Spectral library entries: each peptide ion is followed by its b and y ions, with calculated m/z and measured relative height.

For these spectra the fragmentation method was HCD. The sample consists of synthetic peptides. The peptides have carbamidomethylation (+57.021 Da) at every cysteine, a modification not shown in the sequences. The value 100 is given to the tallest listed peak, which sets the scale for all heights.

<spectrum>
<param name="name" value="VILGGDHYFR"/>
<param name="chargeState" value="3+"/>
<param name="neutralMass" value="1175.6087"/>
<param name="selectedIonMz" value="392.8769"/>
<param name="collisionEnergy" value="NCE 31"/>
<x>175.119 213.160 311.658 322.187 369.172 397.683 426.193 482.735 485.251 539.277 622.310 737.337 794.358 851.379 964.464</x>
<intensity>15 15 27 16 9 23 100 68 35 2 34 4 15 65 7</intensity>
<ann>"y1" "b2" "y4^2+" "y2" "y5^2+" "y6^2+" "y7^2+" "y8^2+" "y3" "y9^2+" "y4" "y5" "y6" "y7" "y8"</ann>
</spectrum>

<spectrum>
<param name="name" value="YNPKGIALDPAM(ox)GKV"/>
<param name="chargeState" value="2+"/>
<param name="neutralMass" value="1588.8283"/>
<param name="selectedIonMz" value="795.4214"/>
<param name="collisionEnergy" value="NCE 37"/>
<x>246.181 278.114 303.203 450.238 459.242 486.761 503.261 521.275 560.283 608.342 618.328 656.868 673.367 733.355 744.404 846.439 857.488 917.476 972.515 1030.560 1087.582 1140.605 1215.677 1312.729</x>
<intensity>14 40 19 21 1 2 2 7 15 7 100 7 8 9 4 6 2 13 15 3 16 2 2 2</intensity>
<ann>"y2" "b2" "y3" "y4" "y9^2+" "b9^2+" "b4" "y5" "b5" "y12^2+" "y6" "y13^2+" "b6" "y7" "b7" "y8" "b8" "y9" "b9" "y10" "y11" "b11" "y12" "y13"</ann>
</spectrum>

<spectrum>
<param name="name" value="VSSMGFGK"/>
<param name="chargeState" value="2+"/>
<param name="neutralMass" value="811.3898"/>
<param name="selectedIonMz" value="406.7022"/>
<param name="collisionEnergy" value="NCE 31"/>
<x>147.113 187.108 204.134 351.203 408.224 539.265 626.297 713.329</x>
<intensity>7 22 31 18 43 21 63 100</intensity>
<ann>"y1" "b2" "y2" "y3" "y4" "y5" "y6" "y7"</ann>
</spectrum>

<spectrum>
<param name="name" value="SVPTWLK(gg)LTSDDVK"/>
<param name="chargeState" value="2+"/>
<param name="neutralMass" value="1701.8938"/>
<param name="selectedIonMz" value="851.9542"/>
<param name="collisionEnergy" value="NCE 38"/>
<x>147.113 187.108 246.181 284.160 361.208 476.235 563.267 566.814 659.854 664.315 758.904 777.399 1019.537 1132.621 1318.700 1419.748 1516.801</x>
<intensity>59 17 77 5 23 19 44 4 4 82 9 100 82 48 18 11 6</intensity>
<ann>"y1" "b2" "y2" "b3" "y3" "y4" "y5" "y9^2+" "y10^2+" "y6" "y12^2+" "y7" "y8" "y9" "y10" "y11" "y12"</ann>
</spectrum>

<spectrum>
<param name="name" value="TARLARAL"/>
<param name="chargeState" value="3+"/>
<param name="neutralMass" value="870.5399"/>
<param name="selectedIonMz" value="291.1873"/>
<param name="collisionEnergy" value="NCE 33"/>
<x>132.102 173.092 203.139 350.235 359.240 385.753 430.277 543.361</x>
<intensity>16 1 7 12 12 100 51 53</intensity>
<ann>"y1" "b2" "y2" "y6^2+" "y3" "y7^2+" "y4" "y5"</ann>
</spectrum>

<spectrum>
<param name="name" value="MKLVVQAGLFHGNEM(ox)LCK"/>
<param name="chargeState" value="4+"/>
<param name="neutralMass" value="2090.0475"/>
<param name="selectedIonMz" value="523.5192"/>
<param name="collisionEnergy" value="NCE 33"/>
<x>147.113 260.143 286.185 307.143 373.227 420.228 472.295 502.718 567.263 571.364 576.252 632.794 654.010 661.305 696.824 699.422 760.853 810.348 867.370 916.463 1004.429 1151.497</x>
<intensity>30 26 3 66 33 27 100 71 17 44 38 14 3 67 92 8 10 11 69 3 30 9</intensity>
<ann>"y1" "b2" "b5^2+" "y2" "b3" "y3" "b4" "y8^2+" "y4" "b5" "y9^2+" "y10^2+" "y17^3+" "y11^2+" "y12^2+" "b6" "y13^2+" "y6" "y7" "y16^2+" "y8" "y9"</ann>
</spectrum>

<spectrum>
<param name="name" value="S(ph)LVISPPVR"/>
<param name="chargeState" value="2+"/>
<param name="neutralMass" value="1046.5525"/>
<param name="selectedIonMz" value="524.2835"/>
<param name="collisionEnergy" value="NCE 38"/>
<x>175.119 234.650 281.090 371.240 380.158 468.293 555.325 668.409 767.477</x>
<intensity>9 3 8 4 18 34 66 100 18</intensity>
<ann>"y1" "y4^2+" "b2" "y3" "b3" "y4" "y5" "y6" "y7"</ann>
</spectrum>

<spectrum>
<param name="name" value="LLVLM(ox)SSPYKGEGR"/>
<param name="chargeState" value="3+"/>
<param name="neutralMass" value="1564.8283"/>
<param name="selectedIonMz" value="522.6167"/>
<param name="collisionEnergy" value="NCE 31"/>
<x>175.119 227.175 232.140 326.244 361.183 403.711 418.204 447.227 490.743 546.299 564.261 620.803 670.337 709.363 726.879 806.416 893.448 980.480 1127.515</x>
<intensity>3 55 11 9 1 7 11 10 12 5 55 76 100 2 21 25 7 17 5</intensity>
<ann>"y1" "b2" "y2" "b3" "y3" "y7^2+" "y4" "y8^2+" "y9^2+" "y5" "y10^2+" "y11^2+" "y12^2+" "y6" "y13^2+" "y7" "y8" "y9" "y10"</ann>
</spectrum>

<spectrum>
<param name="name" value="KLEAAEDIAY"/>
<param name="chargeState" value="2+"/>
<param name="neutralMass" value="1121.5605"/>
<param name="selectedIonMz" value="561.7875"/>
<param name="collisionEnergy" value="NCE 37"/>
<x>182.081 242.186 253.118 371.229 442.266 513.303 642.346 757.373 870.457 941.494</x>
<intensity>87 3 21 9 9 13 16 100 19 4</intensity>
<ann>"y1" "b2" "y2" "b3" "b4" "b5" "b6" "b7" "b8" "b9"</ann>
</spectrum>

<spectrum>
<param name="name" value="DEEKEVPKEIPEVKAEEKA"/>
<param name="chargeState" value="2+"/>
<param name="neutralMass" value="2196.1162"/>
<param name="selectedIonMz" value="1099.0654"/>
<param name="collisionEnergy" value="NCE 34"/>
<x>218.150 245.077 347.193 374.119 476.235 502.214 547.272 631.257 675.367 730.325 734.406 761.885 774.436 825.933 827.378 861.451 903.478 925.973 955.473 977.031 990.494 1000.531 1041.552 1054.542 1084.516 1113.615 1197.600 1242.658 1467.805</x>
<intensity>18 32 9 29 8 21 21 100 21 74 3 2 12 2 4 4 2 4 3 3 5 51 4 6 5 9 18 5 25</intensity>
<ann>"y2" "b2" "y3" "b3" "y4" "b4" "y5" "b5" "y6" "b6" "y13^2+" "b13^2+" "y7" "b14^2+" "b7" "b15^2+" "y8" "b16^2+" "b8" "y17^2+" "b17^2+" "y9" "y18^2+" "b18^2+" "b9" "y10" "b10" "y11" "y13"</ann>
</spectrum>

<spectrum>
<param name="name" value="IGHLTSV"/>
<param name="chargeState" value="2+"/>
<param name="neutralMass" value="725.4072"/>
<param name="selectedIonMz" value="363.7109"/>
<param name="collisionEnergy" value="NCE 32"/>
<x>118.086 205.118 308.172 421.256 522.303 609.336 613.330</x>
<intensity>52 25 100 11 8 6 6</intensity>
<ann>"y1" "y2" "b3" "b4" "b5" "b6" "y6"</ann>
</spectrum>

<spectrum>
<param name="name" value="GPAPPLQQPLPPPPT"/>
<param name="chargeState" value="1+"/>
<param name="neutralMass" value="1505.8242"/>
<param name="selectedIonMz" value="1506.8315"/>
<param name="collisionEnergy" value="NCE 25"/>
<x>314.171 508.277 718.413 789.425 846.472 886.478 999.562 1096.615 1193.668 1281.720 1290.720 1352.757</x>
<intensity>4 43 13 25 5 4 100 18 7 27 5 7</intensity>
<ann>"y3" "y5" "y7" "b8" "y8" "b9" "b10" "b11" "b12" "y12" "b13" "y13"</ann>
</spectrum>

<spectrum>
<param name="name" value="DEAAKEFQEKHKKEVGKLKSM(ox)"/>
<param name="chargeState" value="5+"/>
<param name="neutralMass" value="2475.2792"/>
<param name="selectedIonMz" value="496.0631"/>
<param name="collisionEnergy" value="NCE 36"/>
<x>166.053 245.077 247.636 253.085 303.169 311.683 316.114 340.194 381.180 388.565 389.728 434.252 454.250 476.950 494.264 518.297 519.964 562.650 582.344 611.673 622.359 644.289 650.874 654.687 679.381 697.386 714.921 721.065 778.449 779.443 907.492</x>
<intensity>15 100 6 23 2 6 11 15 17 6 30 26 6 21 32 19 13 13 19 34 9 4 23 55 21 30 4 9 4 6 2</intensity>
<ann>"y1" "b2" "y4^2+" "y2" "y8^3+" "y5^2+" "b3" "y6^2+" "y3" "y10^3+" "y7^2+" "y11^3+" "y8^2+" "y12^3+" "y4" "y9^2+" "y13^3+" "y14^3+" "y10^2+" "y15^3+" "y5" "b6" "y11^2+" "y16^3+" "y6" "y17^3+" "y12^2+" "y18^3+" "y7" "y13^2+" "y8"</ann>
</spectrum>

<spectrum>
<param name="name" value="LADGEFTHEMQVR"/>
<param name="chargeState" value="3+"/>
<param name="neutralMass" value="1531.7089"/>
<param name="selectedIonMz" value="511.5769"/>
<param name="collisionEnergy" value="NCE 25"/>
<x>185.128 300.155 400.198 450.721 524.256 533.286 588.777 617.288 662.329 674.801 710.320 799.388 900.436</x>
<intensity>13 2 2 2 5 2 2 19 3 100 58 4 2</intensity>
<ann>"b2" "b3" "y6^2+" "y7^2+" "y8^2+" "y4" "y9^2+" "y10^2+" "y5" "y11^2+" "y12^2+" "y6" "y7"</ann>
</spectrum>